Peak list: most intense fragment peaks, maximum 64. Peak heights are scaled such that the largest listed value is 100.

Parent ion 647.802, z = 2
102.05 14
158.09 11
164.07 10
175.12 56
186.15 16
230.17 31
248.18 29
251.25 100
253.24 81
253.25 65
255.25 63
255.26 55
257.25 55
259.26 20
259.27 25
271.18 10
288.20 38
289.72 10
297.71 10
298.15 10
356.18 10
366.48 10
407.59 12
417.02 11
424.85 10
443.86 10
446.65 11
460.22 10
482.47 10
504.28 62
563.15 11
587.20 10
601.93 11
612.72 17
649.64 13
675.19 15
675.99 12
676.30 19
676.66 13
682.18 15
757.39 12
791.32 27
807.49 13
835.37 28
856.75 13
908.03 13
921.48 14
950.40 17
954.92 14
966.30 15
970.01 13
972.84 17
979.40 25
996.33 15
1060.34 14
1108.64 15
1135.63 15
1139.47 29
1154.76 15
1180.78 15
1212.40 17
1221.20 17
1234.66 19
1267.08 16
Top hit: (+229.16)-DDSEDSEIR, probability 90%
Modifications: a TMT 6/10/11-plex tag on the N-terminus; Molecular formula: C48[13C]4H84N13[15N]O24; Explained intensity: 23%; Organism: Mytilus galloprovincialis; Neutral mass: 1293.589 Da
What each peak is:
175.12 y1
288.20 y2
504.28 y4
835.37 y7
950.40 y8
460.22 b2
676.30 b4
791.32 b5
158.09 y1-NH3
271.18 y2-NH3
102.05 immonium E
230.17 intact tag

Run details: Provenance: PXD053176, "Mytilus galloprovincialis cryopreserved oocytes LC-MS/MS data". The sample material stems from Mytilus galloprovincialis. The protease here was trypsin. The measurements were made on LTQ Orbitrap Elite.